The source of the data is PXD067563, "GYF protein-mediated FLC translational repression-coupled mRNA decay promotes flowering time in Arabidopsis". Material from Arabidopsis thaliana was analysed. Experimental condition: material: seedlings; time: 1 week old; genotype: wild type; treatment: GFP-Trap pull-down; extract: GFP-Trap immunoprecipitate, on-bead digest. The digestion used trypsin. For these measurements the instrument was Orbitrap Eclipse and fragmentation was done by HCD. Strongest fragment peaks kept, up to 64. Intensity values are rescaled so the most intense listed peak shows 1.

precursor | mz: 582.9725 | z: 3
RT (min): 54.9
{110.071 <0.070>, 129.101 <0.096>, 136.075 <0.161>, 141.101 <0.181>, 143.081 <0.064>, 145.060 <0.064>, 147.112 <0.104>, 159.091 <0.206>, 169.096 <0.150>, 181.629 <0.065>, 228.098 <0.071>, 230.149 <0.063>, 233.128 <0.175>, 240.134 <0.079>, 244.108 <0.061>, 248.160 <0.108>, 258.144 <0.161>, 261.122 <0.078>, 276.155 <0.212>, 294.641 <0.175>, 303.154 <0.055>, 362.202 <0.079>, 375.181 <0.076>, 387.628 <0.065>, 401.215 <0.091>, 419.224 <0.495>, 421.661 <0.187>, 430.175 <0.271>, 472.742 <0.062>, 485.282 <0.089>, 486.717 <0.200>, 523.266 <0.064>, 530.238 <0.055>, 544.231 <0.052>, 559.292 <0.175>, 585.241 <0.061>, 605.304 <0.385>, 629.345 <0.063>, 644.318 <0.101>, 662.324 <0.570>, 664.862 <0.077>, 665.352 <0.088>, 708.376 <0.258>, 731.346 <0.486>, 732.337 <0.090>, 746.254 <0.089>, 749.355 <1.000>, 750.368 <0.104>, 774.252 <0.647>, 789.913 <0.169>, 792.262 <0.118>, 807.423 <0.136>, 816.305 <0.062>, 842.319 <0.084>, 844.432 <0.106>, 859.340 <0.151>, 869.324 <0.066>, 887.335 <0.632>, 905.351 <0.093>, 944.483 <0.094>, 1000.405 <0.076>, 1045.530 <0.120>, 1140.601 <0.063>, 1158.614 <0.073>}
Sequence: APYSAVITHGFVLDEK
Posterior probability: 0.99
Elemental formula: C81H123N19O24
Calculated monoisotopic mass: 1745.8988 Da
Bonds covered: 11 of 15
Precursor neutral mass: 1745.896 Da
Order not shown by the fragments: G10-D14
Interpreted peaks: 110.071 imm(H) | 129.101 y1-H2O | 136.075 imm(Y) | 141.101 a2 | 147.112 y1 | 169.096 b2 | 258.144 y2-H2O | 276.155 y2 | 472.742 y8++ | 523.266 y9++ | 559.292 y15+++ | 629.345 y11++ | 664.862 y12++ | 708.376 y13++ | 789.913 y14++ | 807.423 y7 | 944.483 y8 | 1045.530 y9 | 1140.601 y10-H2O | 1158.614 y10